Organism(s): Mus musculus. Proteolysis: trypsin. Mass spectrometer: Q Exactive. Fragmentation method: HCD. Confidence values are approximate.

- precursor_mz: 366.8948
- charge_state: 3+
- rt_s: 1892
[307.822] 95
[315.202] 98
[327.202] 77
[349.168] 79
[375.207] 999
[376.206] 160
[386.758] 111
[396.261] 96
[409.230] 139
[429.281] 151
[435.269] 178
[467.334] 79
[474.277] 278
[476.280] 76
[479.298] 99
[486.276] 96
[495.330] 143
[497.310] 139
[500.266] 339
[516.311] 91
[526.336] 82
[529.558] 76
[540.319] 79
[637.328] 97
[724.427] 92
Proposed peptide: KTPAKVVPMK
Chance of being right: 0.98
Matched intensity: 47% | Bond coverage: 5 of 9 | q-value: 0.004 | Protein match: Nucleolin (Ncl, P09405) | Precursor neutral mass: 1097.663 Da | Stretches of unproven order: K1-T2, A4-K5, P8-K10
Explained peaks: 327.202 (b(3)), 375.207 (y(3)), 396.261 (PAKV internal), 435.269 (y(8) 2+), 474.277 (y(4)), 495.330 (PAKVV internal), 526.336 (b(5))